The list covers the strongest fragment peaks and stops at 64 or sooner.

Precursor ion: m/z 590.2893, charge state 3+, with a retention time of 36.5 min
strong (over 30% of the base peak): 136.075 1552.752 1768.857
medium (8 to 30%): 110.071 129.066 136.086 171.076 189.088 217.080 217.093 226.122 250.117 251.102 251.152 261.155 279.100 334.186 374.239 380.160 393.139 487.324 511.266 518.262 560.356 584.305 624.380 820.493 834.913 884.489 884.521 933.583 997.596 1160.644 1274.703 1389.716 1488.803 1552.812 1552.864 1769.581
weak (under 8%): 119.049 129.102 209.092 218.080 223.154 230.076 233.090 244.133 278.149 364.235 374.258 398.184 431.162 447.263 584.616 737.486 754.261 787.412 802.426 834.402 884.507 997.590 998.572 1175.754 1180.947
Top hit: TDYDNYIM(ox)IHLINK (confidence 99%)
Molecular formula: C79H121N19O25S | Precursor mass error: -2.3 ppm | Backbone bonds with an ion: 11 of 13 | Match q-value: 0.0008 | Measured neutral mass: 1767.846 Da | Order taken from the database: M8-I9, N13-K14
Ion assignments:
ion	m/z
y2+	261.155
y3+	374.239
y4+	487.324
y5+	624.380
y7+	884.507
y8+	997.590
y9+	1160.644
y10+	1274.703
y11+	1389.716
y12+	1552.812
y12+++	518.262
y13++	834.402
b2+	217.080
y1-H2O+	129.102
y2-NH3+	244.133
y8-CH4SO+	933.583
b6-H2O+	754.261
a2+	189.088
precursor-NH3+++	584.616
precursor+	1768.857
internal IHL	364.235
internal YDN	393.139
internal M(ox)IH	398.184
internal IM(ox)IH	511.266
imm H	110.071
imm Y	136.075

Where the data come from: Species of origin: Mus musculus. Enzyme used for proteolysis: trypsin. The instrument used was TripleTOF 5600.